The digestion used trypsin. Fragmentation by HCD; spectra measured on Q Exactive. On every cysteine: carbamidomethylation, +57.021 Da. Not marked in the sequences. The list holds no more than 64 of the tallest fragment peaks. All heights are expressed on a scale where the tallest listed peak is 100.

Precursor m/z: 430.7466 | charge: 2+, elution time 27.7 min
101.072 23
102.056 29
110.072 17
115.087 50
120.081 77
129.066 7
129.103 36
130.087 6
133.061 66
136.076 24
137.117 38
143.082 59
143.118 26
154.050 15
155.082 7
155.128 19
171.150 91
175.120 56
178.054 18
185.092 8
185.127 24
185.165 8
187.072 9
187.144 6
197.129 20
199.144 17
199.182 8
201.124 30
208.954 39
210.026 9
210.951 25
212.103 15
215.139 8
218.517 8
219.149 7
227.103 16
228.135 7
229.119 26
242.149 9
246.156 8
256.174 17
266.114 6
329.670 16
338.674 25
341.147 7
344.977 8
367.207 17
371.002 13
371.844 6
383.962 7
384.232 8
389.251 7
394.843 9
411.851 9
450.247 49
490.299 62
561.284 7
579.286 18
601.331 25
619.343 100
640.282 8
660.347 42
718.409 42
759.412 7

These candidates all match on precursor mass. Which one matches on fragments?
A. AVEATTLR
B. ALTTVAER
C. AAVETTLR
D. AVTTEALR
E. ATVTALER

C fits best.

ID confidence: very high
Fragment matches:
102.056 → E immonium
115.087 → a2
143.082 → b2
175.120 → y1
242.149 → b3
389.251 → y3
490.299 → y4
601.331 → y5-H2O
619.343 → y5
718.409 → y6